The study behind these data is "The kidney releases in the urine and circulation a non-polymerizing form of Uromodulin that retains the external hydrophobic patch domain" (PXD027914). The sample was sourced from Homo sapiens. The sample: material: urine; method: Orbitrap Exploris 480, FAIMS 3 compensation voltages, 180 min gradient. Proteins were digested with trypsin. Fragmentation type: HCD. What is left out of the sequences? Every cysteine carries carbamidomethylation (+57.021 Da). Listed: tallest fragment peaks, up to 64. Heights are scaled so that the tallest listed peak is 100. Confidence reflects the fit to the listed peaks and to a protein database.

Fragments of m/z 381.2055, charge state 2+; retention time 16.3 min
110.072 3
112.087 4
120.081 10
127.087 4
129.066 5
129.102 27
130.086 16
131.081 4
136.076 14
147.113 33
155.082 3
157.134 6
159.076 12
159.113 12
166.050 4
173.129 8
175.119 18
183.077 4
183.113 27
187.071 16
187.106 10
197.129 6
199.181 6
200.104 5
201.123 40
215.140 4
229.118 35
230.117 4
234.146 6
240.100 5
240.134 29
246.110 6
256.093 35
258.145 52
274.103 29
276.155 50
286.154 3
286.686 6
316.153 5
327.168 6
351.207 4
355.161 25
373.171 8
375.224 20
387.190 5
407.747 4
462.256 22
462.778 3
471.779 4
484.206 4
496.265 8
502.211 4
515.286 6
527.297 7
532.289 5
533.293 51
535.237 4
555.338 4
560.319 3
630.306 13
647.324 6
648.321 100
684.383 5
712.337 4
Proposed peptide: IDASVEK [near certain, 99%]
Mods: none
Formula: C32H56N8O13
Monoisotopic mass: 760.3967 Da
Mass error: -0.3 ppm
Backbone bonds with an ion: 6 of 6
Protein match: Cubilin (CUBN, O60494)
Protein's organism: Homo sapiens
Precursor neutral mass: 760.396 Da
Order not fixed by the main ion series: none
Ions assigned:
mz,ion
129.10,y1-H2O
130.09,y1-NH3
131.08,int AS-CO
147.11,y1
159.08,int AS
159.11,int SV-CO
187.07,int DA
187.11,int SV
201.12,a2
229.12,b2
256.09,int DAS-H2O
258.15,y2-H2O
274.10,int DAS
276.16,y2
316.15,y6-NH3^2
373.17,int DASV
375.22,y3
387.19,b4
462.26,y4
515.29,y5-H2O
533.29,y5
630.31,y6-H2O
648.32,y6